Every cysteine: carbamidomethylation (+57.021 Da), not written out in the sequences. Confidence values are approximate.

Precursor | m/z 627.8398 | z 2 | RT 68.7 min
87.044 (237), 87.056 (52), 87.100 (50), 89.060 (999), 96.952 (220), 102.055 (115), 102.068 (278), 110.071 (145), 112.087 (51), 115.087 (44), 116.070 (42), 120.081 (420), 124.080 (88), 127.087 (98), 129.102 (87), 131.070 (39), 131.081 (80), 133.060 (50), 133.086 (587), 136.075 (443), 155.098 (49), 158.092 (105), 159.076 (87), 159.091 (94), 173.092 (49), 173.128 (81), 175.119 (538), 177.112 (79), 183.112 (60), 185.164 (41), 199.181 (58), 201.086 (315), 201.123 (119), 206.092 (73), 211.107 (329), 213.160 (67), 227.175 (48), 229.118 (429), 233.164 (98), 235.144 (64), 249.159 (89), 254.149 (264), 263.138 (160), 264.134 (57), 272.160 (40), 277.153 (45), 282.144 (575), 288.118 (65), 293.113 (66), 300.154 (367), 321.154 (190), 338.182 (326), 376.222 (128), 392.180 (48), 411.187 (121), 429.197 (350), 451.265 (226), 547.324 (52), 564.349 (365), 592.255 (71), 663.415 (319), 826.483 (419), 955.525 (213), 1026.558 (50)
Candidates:
  [Formyl]-LSAEYVLLYR - 0.90
Modifications: formylation on the N-terminus
Formula: C59H91N13O17
Calculated mass: 1253.6656 Da
Precursor mass error: -0.4 ppm
Explained intensity: 63%
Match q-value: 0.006
Measured neutral mass: 1253.665 Da
Ions assigned: 282.14 b3-H2O, 175.12 y1, 136.08 imm(Y), 229.12 b2, 826.48 y6, 300.15 b3, 564.35 y4, 429.20 b4, 211.11 b2-H2O, 338.18 y2, 663.42 y5, 201.09 internal-AE, 451.27 y3, 955.53 y7, 321.15 y2-NH3, 263.14 internal-YV, 376.22 internal-YVL, 411.19 b4-H2O, 201.12 a2, 102.06 imm(E), 158.09 y1-NH3, 249.16 internal-LY-CO, 159.08 internal-SA, 131.08 internal-SA-CO, 592.26 b5, 213.16 internal-VL, 293.11 internal-EY, 288.12 internal-SAE, 235.14 internal-YV-CO, 199.18 internal-LL-CO, 547.32 y4-NH3, 112.09 imm(R-NH3), 1026.56 y8, 173.09 internal-AE-CO, 392.18 internal-EYV, 227.18 internal-LL, 277.15 internal-LY, 185.16 internal-VL-CO, 272.16 a3

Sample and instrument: The proteins underwent trypsin digestion. MS2 fragmentation method: HCD.